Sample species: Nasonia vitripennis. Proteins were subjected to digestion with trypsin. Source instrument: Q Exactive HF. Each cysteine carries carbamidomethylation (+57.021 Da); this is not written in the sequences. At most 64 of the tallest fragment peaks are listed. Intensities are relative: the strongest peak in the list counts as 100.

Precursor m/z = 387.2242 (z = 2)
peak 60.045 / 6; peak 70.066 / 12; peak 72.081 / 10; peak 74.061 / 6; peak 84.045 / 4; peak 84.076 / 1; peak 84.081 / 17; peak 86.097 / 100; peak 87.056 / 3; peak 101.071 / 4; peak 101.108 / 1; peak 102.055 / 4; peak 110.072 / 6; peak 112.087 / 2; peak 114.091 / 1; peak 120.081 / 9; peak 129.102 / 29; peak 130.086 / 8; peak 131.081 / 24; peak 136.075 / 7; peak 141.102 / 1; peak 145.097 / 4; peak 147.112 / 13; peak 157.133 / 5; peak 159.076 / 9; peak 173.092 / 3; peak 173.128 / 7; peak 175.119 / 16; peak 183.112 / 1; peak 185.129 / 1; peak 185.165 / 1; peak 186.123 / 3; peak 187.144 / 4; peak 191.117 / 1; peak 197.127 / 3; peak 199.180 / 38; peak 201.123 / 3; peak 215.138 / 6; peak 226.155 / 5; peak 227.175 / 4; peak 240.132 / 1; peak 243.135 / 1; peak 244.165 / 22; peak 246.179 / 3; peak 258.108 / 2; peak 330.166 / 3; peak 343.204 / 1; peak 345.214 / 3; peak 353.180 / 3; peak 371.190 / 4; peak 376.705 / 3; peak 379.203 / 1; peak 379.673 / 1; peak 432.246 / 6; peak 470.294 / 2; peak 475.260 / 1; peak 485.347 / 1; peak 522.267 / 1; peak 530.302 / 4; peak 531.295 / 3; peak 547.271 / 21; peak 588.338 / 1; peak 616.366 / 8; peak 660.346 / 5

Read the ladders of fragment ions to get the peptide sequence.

Charge 2+ and m/z 387.2242 put the neutral mass of the precursor at 772.434 Da.

y series, reading in from the C-terminus, initial value water plus a proton (19.018):
y1 147.112: +128.094 = K
y2 244.165: +97.053 = P
y3 345.214: +101.049 = T
y4 432.246: +87.032 = S
y5 547.271: +115.025 = D
y6 660.346: +113.075 = L/I
Final y -> MH+: 113.10 = L/I

LIDSTPK, calculated mass 772.433 Da, is the peptide that was matched. Caveat: nothing in these steps tells L from I.

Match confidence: fairly confident, 95%
Peak labels: 86.097 imm(L/I), 199.180 a2, 129.102 y1-18, 244.165 y2, 547.271 y5, 84.081 imm(K-17), 147.112 y1, 70.066 imm(P), 130.086 y1-17, 74.061 imm(T), 60.045 imm(S), 432.246 y4, 226.155 y2-18, 660.346 y6, 227.175 b2, 345.214 y3, 101.108 imm(K)